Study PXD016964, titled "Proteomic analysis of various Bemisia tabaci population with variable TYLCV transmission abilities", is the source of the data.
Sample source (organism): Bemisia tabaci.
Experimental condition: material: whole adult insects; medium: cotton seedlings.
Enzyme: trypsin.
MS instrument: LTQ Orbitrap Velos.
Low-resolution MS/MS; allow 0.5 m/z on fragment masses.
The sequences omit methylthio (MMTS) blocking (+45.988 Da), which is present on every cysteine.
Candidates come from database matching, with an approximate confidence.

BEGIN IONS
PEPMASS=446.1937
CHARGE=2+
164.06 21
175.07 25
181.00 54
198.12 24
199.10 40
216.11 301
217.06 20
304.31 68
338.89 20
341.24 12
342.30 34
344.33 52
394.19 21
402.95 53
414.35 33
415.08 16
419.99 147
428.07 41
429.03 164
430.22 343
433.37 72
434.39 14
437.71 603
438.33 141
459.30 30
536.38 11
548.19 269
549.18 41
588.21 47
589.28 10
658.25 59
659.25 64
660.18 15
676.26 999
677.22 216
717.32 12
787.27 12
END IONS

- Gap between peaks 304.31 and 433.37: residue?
  Between the peaks lies a gap of 129.06, matching glutamate (E), for which the residue mass is 129.04.

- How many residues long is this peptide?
  7 residues long.

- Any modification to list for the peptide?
  No modification to report.

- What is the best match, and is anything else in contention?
  #1 SQQDEER (99%)

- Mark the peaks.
  y1 = 175.07, y2 = 304.31, y3 = 433.37, y4 = 548.19, y5 = 676.26, y5^2+ = 338.89, y6^2+ = 402.95, b2 = 216.11, b3 = 344.33, b4 = 459.30, b5 = 588.21, b6 = 717.32, y5-18 = 658.25, y5-17 = 659.25, b2-18 = 198.12, b2-17 = 199.10, y3 13C = 434.39, y4 13C = 549.18, b5 13C = 589.28, y5-17 13C = 660.18, y5 13C = 677.22

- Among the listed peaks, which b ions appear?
  b2, b3, b4, b5 and b6.

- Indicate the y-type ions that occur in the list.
  y1, y2, y3, y4, y5 and y6.

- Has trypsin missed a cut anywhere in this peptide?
  None were missed.

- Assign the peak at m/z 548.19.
  m/z 548.19 corresponds to y4, i.e. the last 4 residues (DEER), charge 1+.